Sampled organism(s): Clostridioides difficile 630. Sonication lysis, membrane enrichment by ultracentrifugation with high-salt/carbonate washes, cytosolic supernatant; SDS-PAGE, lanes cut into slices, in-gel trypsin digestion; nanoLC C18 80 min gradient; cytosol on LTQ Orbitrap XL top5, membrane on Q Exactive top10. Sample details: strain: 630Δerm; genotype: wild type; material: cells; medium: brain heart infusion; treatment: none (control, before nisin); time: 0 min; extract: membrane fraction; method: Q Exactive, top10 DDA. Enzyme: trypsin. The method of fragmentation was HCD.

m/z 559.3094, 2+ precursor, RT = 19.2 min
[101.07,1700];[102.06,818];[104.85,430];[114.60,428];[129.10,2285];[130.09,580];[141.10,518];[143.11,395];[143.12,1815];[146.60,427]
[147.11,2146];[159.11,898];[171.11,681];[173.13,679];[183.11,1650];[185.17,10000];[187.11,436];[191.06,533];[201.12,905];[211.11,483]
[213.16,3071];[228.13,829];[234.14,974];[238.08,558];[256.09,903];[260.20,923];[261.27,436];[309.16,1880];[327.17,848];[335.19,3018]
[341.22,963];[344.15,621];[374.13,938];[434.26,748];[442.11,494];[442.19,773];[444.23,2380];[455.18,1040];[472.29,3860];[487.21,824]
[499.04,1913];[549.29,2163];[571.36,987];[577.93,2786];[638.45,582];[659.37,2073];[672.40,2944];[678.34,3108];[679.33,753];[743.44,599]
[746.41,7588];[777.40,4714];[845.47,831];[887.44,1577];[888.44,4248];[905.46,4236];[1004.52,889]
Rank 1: IVQVEDVTSK
Match probability: 0.99
Elemental formula: C48H84N12O18
Mass error: +1.4 ppm
Matched intensity: 57%
Protein: Membrane protein (CD630_23370, Q185L0)
Observed mass: 1116.604 Da
Order taken from the database: none
Annotated peaks:
m/z 101.07: immonium Q
m/z 102.06: immonium E
m/z 129.10: y1-18
m/z 130.09: y1-17
m/z 147.11: y1
m/z 173.13: int VT-28
m/z 183.11: int VT-18
m/z 185.17: a2
m/z 201.12: int VT
m/z 213.16: b2
m/z 228.13: int VQ
m/z 234.14: y2
m/z 335.19: y3
m/z 341.22: b3
m/z 344.15: int VED
m/z 434.26: y4
m/z 444.23: y8-18^2
m/z 549.29: y5
m/z 678.34: y6
m/z 777.40: y7
m/z 887.44: y8-18
m/z 888.44: y8-17
m/z 905.46: y8
m/z 1004.52: y9